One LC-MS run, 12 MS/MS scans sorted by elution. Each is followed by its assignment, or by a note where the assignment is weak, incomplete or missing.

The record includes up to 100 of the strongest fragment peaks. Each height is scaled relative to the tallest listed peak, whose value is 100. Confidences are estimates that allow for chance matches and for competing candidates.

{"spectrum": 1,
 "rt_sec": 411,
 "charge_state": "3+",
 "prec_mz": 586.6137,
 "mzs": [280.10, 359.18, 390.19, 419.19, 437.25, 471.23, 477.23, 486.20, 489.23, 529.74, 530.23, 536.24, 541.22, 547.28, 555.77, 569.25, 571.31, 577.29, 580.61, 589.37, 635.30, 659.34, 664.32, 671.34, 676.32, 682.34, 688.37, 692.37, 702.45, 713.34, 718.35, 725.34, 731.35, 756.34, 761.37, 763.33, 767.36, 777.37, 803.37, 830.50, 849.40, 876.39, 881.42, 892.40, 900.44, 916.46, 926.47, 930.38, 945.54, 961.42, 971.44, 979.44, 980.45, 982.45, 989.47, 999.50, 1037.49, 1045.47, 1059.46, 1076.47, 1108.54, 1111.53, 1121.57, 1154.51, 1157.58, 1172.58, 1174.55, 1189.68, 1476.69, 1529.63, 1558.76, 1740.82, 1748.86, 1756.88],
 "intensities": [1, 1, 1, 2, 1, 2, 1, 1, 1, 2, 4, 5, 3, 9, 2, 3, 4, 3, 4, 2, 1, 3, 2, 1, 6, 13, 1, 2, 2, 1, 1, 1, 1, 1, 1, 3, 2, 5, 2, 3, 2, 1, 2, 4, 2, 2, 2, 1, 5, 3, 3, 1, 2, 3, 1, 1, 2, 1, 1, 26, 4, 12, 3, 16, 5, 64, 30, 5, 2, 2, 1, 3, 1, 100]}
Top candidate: (-18.01)-EAEEKLPSDTEKEDR
Match probability: 65%
Alternatives: none of these (35%)
Precursor neutral mass: 1756.819 Da
Peak annotations: 390.19 = b7++ | 419.19 = y3 | 529.74 = y9-H2O++ | 530.23 = y9-NH3++ | 547.28 = y4 | 569.25 = b5 | 580.61 = p-H2O+++ | 659.34 = y11++ | 664.32 = b6-H2O | 676.32 = y5 | 682.34 = b6 | 777.37 = y6 | 849.40 = b8-NH3 | 892.40 = y7 | 961.42 = y8-H2O | 979.44 = y8 | 1059.46 = y9-NH3 | 1076.47 = y9

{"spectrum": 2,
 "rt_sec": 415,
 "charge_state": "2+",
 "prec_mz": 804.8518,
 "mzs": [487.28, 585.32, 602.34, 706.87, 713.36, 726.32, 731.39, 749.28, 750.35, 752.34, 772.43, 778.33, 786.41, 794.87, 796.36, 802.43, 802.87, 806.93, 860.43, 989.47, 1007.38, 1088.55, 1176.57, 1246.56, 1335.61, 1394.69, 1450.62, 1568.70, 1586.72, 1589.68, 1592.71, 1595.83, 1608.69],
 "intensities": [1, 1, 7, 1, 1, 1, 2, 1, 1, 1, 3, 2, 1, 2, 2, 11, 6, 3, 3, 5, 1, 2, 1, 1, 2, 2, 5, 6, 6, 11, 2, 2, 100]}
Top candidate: SADC(+57.02)SVEEEPW(+15.99)KR
Match probability: 60%
Alternatives: SADC(+57.02)SVEEEP(+15.99)WKR (10%); none of these (30%)
The doubt is over which residue is modified.
Precursor neutral mass: 1607.689 Da
Peak annotations (first sequence): 487.28 = y3-H2O | 585.32 = y4-NH3 | 602.34 = y4 | 713.36 = y5-H2O | 731.39 = y5 | 749.28 = b7 | 752.34 = y12-H2O++ | 860.43 = y6 | 989.47 = y7 | 1007.38 = b9 | 1088.55 = y8 | 1335.61 = y10 | 1450.62 = y11

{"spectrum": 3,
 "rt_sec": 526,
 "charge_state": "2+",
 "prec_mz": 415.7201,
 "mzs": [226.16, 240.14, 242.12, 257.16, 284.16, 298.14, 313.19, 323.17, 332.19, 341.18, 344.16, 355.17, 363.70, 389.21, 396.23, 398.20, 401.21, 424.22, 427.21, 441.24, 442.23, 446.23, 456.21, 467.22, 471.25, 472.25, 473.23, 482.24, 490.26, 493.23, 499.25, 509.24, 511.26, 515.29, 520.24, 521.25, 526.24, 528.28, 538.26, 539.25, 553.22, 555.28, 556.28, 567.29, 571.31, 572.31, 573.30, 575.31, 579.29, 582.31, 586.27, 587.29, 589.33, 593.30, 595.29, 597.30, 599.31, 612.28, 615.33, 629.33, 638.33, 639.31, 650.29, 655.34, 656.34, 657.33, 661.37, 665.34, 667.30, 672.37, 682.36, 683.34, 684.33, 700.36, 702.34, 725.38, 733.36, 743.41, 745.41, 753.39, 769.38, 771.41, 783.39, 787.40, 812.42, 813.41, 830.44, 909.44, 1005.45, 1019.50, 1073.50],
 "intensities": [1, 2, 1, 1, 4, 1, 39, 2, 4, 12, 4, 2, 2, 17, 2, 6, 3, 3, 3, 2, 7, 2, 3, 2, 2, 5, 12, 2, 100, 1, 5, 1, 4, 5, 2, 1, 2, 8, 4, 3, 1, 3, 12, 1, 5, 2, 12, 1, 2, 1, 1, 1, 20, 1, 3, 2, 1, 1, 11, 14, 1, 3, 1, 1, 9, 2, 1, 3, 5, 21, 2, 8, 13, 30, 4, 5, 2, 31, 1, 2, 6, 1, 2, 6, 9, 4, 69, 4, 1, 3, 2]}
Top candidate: GTT(-18.01)LSGGQK
Match probability: 85%
Alternatives: none of these (15%)
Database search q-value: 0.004; Precursor neutral mass: 829.426 Da
Peak annotations: 242.12 = b3 | 332.19 = y3 | 389.21 = y4 | 424.22 = b5-H2O | 442.23 = b5 | 471.25 = a6 | 499.25 = b6 | 528.28 = a7 | 538.26 = b7-H2O | 556.28 = b7 | 571.31 = y6-H2O | 572.31 = y6-NH3 | 589.33 = y6 | 655.34 = y7-NH3 | 656.34 = a8 | 667.30 = b8-NH3 | 672.37 = y7 | 684.33 = b8 | 830.44 = p

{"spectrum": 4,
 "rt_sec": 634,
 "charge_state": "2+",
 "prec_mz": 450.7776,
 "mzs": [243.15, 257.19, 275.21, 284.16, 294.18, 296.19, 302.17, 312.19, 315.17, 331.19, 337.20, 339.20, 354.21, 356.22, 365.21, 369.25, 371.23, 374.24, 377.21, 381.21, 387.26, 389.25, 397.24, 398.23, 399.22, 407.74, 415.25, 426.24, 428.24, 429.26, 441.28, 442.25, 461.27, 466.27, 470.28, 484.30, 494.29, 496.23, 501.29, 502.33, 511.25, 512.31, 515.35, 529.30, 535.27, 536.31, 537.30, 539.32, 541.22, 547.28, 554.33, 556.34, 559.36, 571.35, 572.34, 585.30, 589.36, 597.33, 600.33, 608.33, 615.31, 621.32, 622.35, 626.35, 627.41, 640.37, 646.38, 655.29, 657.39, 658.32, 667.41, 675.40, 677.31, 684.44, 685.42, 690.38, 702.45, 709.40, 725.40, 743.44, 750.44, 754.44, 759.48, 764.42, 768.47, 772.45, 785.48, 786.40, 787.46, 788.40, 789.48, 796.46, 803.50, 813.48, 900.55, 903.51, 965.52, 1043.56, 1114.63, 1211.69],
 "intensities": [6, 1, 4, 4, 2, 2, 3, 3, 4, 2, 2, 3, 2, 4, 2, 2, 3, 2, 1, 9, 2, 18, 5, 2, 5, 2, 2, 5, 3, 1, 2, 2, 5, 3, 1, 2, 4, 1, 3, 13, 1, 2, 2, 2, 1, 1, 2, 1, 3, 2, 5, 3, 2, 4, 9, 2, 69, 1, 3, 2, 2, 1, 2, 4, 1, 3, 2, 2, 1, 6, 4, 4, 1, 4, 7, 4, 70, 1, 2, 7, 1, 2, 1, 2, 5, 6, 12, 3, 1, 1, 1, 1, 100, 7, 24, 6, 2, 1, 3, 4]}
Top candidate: (+27.99)-IKELNKK
Match probability: 35%
Alternatives: none of these (65%)
Precursor neutral mass: 899.541 Da
Peak annotations: 275.21 = y2 | 381.21 = b3-H2O | 389.25 = y3 | 399.22 = b3 | 494.29 = b4-H2O | 502.33 = y4 | 512.31 = b4 | 608.33 = b5-H2O | 626.35 = b5 | 754.44 = b6 | 759.48 = y6 | 900.55 = p

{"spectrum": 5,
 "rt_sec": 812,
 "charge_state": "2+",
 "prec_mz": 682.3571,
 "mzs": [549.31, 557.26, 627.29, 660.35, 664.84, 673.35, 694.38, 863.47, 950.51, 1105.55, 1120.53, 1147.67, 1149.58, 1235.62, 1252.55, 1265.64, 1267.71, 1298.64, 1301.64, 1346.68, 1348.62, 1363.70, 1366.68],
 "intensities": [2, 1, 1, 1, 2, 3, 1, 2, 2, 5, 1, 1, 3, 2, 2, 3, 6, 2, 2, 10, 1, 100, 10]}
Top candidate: KGNNSSNIW(+3.99)ALR
Match probability: 35%
Alternatives: none of these (65%)
Precursor neutral mass: 1362.700 Da
Peak annotations: 549.31 = y4 | 673.35 = p-H2O++ | 863.47 = y7 | 950.51 = y8 | 1235.62 = y11 | 1363.70 = p

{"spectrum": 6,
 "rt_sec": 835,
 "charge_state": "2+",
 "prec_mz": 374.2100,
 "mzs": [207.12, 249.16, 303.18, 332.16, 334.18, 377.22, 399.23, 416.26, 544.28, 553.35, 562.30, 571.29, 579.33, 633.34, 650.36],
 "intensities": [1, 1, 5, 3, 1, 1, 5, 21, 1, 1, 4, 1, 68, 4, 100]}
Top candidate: PAYLGAR
Match probability: 99%
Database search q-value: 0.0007; Precursor neutral mass: 746.405 Da; Peptide ends: one end was not made by the enzyme
Peak annotations: 303.18 = y3 | 332.16 = b3 | 334.18 = int YLG | 399.23 = y4-NH3 | 416.26 = y4 | 562.30 = y5-NH3 | 579.33 = y5 | 633.34 = y6-NH3 | 650.36 = y6

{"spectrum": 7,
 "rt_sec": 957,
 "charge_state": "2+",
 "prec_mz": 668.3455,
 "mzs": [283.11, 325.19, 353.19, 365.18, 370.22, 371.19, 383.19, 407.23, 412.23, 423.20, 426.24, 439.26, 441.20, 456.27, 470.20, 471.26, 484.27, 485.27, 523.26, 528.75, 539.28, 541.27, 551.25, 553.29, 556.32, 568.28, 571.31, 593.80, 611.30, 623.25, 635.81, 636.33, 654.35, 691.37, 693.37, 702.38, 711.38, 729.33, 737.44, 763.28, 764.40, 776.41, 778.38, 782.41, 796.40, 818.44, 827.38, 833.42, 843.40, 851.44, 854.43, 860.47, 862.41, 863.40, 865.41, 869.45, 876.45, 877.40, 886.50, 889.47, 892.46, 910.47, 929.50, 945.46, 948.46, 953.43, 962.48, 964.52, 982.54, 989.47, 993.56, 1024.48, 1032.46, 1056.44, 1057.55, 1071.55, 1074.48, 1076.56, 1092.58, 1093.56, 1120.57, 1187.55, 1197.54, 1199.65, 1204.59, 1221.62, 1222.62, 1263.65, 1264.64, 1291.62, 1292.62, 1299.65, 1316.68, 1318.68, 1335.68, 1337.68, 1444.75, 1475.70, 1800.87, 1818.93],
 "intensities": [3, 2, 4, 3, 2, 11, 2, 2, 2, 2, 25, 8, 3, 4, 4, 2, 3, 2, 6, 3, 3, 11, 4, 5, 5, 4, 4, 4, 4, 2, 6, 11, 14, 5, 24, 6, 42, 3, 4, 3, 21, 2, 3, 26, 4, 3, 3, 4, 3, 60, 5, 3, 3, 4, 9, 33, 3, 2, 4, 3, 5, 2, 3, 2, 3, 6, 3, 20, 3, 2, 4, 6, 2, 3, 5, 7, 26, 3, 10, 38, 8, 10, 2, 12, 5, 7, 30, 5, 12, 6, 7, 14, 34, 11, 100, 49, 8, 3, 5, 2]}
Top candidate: LEQ(-17.03)LSAGLDGPPR
Match probability: 60%
Alternatives: none of these (40%)
Precursor neutral mass: 1334.676 Da
Peak annotations: 383.19 = y8-NH3++ | 426.24 = y4 | 441.20 = int EQ(-17.03)LS | 523.26 = y5-H2O | 541.27 = y5 | 654.35 = y6 | 693.37 = y7-H2O | 711.38 = y7 | 764.40 = y8-H2O | 782.41 = y8 | 851.44 = y9-H2O | 869.45 = y9 | 964.52 = y10-H2O | 982.54 = y10 | 1093.56 = y11 | 1204.59 = y12-H2O | 1222.62 = y12

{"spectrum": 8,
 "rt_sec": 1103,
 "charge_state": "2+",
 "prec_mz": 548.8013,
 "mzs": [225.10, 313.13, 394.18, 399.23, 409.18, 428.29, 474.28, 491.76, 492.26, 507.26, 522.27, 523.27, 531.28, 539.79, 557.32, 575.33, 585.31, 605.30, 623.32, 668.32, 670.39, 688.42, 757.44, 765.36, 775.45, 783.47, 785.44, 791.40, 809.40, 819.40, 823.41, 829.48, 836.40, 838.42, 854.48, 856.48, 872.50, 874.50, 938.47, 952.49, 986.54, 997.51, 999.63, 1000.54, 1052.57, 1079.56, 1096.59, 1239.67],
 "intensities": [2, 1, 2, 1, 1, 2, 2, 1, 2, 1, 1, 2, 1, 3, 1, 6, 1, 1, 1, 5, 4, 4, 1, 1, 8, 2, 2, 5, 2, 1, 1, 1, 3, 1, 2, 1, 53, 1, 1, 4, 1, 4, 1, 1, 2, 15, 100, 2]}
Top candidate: unidentified
Precursor neutral mass: 1095.588 Da

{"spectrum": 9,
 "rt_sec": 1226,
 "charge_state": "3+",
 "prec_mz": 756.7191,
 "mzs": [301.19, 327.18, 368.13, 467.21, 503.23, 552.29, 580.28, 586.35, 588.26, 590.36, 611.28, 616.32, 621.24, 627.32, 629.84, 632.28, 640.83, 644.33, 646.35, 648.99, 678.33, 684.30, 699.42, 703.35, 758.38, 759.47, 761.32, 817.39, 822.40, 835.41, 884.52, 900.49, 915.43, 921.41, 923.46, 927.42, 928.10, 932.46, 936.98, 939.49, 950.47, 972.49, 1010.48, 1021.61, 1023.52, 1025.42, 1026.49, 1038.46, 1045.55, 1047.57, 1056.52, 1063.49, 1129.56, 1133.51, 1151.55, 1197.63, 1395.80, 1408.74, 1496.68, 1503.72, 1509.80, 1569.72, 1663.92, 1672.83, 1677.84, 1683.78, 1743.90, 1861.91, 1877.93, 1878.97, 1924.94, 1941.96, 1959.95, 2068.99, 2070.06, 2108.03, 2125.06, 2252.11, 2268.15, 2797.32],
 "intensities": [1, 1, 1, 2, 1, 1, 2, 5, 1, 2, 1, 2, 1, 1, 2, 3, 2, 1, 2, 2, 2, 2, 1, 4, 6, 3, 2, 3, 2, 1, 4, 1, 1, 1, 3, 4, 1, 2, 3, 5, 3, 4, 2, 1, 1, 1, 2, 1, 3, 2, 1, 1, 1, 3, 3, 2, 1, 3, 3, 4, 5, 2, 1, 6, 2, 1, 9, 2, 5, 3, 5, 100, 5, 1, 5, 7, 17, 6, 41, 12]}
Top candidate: (+27.99)-WKPPMIDNPNYQGIWKPR
Match probability: 30%
Alternatives: none of these (70%)
Precursor neutral mass: 2267.135 Da
Peak annotations: 586.35 = y4 | 611.28 = b10++ | 629.84 = y10++ | 684.30 = b11-NH3++ | 699.42 = y5 | 884.52 = y7 | 1010.48 = b8 | 1047.57 = y8 | 1569.72 = b13

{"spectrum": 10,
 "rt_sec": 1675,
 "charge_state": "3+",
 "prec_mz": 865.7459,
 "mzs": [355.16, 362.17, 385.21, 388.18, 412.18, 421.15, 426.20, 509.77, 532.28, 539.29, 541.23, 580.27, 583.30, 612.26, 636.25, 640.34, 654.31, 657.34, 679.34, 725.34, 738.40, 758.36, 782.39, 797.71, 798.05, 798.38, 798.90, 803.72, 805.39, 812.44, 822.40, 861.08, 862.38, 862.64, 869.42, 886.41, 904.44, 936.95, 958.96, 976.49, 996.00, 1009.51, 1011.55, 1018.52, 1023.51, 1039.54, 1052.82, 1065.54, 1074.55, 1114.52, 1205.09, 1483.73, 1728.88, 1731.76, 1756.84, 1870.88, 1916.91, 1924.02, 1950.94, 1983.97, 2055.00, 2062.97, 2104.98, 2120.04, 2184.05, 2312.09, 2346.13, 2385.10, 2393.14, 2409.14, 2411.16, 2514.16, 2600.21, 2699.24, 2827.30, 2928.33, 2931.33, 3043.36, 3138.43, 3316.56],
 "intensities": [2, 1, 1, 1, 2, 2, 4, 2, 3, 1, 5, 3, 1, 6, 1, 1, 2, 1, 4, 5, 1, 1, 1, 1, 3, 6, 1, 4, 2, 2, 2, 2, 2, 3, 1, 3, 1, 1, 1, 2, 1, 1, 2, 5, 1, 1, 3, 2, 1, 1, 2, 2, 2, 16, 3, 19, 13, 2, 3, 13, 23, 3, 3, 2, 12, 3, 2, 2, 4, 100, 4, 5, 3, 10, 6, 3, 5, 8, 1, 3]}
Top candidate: ADPQEAINC(+57.02)LMRAIEIYT(+27.99)DMGR
Match probability: 30%
Alternatives: none of these (70%)
Precursor neutral mass: 2594.216 Da
Peak annotations: 355.16 = int PQE | 412.18 = b4 | 426.20 = int PQEA | 539.29 = int PQEAI | 541.23 = b5 | 612.26 = b6 | 725.34 = b7 | 798.90 = y13++ | 803.72 = y20+++ | 904.44 = b16-H2O++ | 1205.09 = y20++ | 1483.73 = y12 | 1756.84 = y14 | 1870.88 = y15 | 1983.97 = y16 | 2055.00 = y17 | 2184.05 = y18 | 2312.09 = y19 | 2409.14 = y20

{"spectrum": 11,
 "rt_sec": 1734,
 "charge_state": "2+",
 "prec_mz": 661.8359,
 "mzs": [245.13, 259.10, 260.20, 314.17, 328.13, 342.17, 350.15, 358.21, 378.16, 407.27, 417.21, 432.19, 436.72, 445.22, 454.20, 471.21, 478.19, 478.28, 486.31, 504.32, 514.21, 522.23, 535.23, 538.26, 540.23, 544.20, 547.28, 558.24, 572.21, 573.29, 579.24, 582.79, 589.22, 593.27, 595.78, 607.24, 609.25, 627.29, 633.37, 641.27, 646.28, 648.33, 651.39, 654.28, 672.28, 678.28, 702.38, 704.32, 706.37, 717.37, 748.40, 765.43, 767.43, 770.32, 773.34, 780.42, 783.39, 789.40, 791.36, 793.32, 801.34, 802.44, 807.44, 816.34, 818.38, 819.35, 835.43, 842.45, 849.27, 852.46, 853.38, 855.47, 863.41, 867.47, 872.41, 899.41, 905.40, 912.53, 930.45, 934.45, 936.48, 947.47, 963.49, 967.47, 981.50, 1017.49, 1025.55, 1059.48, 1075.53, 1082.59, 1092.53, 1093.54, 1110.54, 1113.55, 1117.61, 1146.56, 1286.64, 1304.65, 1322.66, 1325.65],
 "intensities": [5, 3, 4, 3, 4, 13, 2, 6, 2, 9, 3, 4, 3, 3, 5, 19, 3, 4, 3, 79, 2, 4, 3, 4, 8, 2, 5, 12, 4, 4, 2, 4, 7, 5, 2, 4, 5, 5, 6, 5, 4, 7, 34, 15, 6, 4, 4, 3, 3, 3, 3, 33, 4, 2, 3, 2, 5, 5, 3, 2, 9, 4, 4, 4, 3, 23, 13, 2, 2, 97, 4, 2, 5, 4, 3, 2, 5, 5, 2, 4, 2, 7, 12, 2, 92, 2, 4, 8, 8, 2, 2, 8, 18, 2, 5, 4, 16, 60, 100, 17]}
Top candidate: (+27.99)-IAEESNFPFIK
Match probability: 90%
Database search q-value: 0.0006; Precursor neutral mass: 1321.657 Da
Peak annotations: 245.13 = int FP | 260.20 = y2 | 314.17 = a3 | 342.17 = b3 | 358.21 = int PFI | 407.27 = y3 | 471.21 = b4 | 504.32 = y4 | 540.23 = b5-H2O | 558.24 = b5 | 651.39 = y5 | 654.28 = b6-H2O | 672.28 = b6 | 748.40 = y6-NH3 | 765.43 = y6 | 801.34 = b7-H2O | 819.35 = b7 | 835.43 = y7-NH3 | 852.46 = y7 | 963.49 = y8-H2O | 981.50 = y8 | 1092.53 = y9-H2O | 1110.54 = y9 | 1322.66 = p

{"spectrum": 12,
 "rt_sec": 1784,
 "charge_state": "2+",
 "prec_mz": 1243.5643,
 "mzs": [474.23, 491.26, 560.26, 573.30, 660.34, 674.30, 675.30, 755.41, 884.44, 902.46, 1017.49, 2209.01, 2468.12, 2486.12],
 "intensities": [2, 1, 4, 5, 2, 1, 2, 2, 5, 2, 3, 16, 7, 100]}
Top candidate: NYPVVSIEDPFDQDDW(+3.99)AAWSK
Match probability: 35%
Alternatives: none of these (65%)
Precursor neutral mass: 2485.114 Da
Peak annotations: 474.23 = b4 | 491.26 = y4 | 573.30 = b5 | 660.34 = b6 | 755.41 = b7-H2O | 884.44 = b8-H2O | 902.46 = b8 | 1017.49 = b9 | 2209.01 = y19 | 2486.12 = p

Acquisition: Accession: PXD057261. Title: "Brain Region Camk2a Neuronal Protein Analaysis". Sample from Mus musculus. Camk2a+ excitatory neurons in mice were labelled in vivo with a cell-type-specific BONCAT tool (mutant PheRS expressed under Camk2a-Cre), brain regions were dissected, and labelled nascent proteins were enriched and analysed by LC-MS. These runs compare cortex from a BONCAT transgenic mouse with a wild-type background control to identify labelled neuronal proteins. Sample conditions: extract: BONCAT-labelled protein enrichment (DBCO beads). Enzyme used for proteolysis: trypsin. The experiment used timsTOF Pro as its mass spectrometer.